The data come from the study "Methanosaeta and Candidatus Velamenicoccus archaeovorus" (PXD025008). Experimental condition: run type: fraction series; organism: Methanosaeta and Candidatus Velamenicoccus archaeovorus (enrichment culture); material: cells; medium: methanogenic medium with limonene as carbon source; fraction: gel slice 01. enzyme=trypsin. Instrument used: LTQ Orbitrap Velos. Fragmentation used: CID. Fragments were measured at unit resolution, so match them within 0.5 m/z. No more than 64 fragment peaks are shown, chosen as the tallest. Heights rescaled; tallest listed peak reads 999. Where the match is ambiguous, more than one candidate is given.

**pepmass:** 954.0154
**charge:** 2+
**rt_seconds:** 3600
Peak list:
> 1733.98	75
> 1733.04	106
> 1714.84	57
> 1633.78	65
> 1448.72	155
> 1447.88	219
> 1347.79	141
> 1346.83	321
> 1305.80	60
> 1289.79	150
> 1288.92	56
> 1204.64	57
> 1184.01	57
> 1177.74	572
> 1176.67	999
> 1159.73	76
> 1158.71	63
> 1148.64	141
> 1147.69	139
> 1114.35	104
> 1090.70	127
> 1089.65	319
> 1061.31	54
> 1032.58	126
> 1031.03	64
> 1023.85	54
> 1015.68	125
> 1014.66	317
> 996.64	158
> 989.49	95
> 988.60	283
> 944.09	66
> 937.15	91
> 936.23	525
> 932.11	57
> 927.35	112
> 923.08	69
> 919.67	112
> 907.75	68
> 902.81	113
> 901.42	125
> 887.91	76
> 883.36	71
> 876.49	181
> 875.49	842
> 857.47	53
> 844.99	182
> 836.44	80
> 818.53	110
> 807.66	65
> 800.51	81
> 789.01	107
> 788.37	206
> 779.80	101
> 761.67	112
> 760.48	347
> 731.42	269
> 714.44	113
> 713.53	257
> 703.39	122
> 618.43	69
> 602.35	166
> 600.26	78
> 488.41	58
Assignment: AFIQTGISTIDGTNTLVR
Certainty: 0.99
Mods: none
Elemental formula: C83H139N23O28
Calculated mass: 1906.0160 Da
Precursor mass error: +0.1 ppm
Bond coverage: 15 of 17
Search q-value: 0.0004
Neutral mass: 1906.016 Da
Order taken from the database: A1-F2, T15-L16
Fragment assignments:
- 488.41: y4
- 600.26: b6-H2O
- 602.35: y5
- 618.43: b6
- 703.39: y6
- 713.53: b7-H2O
- 731.42: b7
- 760.48: y7
- 761.67: y7 iso1
- 788.37: y15(2+)
- 800.51: b8-H2O
- 818.53: b8
- 844.99: y16(2+)
- 857.47: y8-H2O
- 875.49: y8
- 876.49: y8 iso1
- 919.67: b9
- 988.60: y9
- 989.49: y9 iso1
- 1014.66: b10-H2O
- 1015.68: b10-H2O iso1
- 1032.58: b10
- 1089.65: y10
- 1090.70: y10 iso1
- 1147.69: b11
- 1158.71: y11-H2O
- 1159.73: y11-NH3
- 1176.67: y11
- 1177.74: y11 iso1
- 1204.64: b12
- 1289.79: y12
- 1305.80: b13
- 1346.83: y13
- 1347.79: y13 iso1
- 1447.88: y14
- 1448.72: y14 iso1
- 1633.78: b16
- 1714.84: b17-H2O
- 1733.04: b17
- 1733.98: b17 iso1